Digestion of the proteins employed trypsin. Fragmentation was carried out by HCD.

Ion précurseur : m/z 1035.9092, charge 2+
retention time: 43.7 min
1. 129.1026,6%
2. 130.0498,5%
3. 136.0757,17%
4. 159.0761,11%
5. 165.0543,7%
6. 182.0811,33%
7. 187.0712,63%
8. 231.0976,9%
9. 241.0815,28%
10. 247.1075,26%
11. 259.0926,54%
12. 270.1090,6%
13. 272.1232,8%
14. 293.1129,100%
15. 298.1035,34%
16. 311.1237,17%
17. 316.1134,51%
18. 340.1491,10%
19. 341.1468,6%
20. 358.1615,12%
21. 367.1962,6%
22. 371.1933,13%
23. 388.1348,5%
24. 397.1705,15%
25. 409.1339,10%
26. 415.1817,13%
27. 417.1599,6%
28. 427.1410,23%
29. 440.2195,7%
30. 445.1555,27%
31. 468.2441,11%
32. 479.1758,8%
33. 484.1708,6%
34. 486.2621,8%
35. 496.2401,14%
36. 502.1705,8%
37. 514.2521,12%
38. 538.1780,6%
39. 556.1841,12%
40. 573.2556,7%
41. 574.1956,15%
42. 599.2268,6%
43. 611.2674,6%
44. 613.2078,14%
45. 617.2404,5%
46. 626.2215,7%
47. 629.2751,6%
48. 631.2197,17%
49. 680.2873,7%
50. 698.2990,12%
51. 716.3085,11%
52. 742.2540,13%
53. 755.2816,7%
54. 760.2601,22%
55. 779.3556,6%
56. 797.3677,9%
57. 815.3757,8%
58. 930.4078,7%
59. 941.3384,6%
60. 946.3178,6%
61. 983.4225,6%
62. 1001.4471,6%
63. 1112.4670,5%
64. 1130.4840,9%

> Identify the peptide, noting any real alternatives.
EEVGVDSVDAEGEEEGEEY (0.99)

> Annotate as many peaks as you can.
182.08 y(1); 311.12 y(2); 755.28 y(6); 941.34 y(8); 259.09 b(2); 358.16 b(3); 415.18 b(4); 514.25 b(5); 629.28 b(6); 716.31 b(7); 815.38 b(8); 930.41 b(9); 1001.45 b(10); 1130.48 b(11); 293.11 y(2)-H2O; 479.18 y(4)-H2O; 241.08 b(2)-H2O; 340.15 b(3)-H2O; 397.17 b(4)-H2O; 496.24 b(5)-H2O; 611.27 b(6)-H2O; 698.30 b(7)-H2O; 797.37 b(8)-H2O; 983.42 b(10)-H2O; 1112.47 b(11)-H2O; 231.10 a(2); 159.08 internal DA-CO; 187.07 internal DA; 272.12 internal GVD; 298.10 internal DAE-H2O; 316.11 internal DAE; 371.19 internal VGVD; 388.13 internal EEE; 417.16 internal DSVD; 445.16 internal EGEE; 136.08 immonium Y

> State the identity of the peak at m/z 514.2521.
The annotation at m/z 514.2521 is b(5), which stands for the first 5 residues (EEVGV), charge 1+.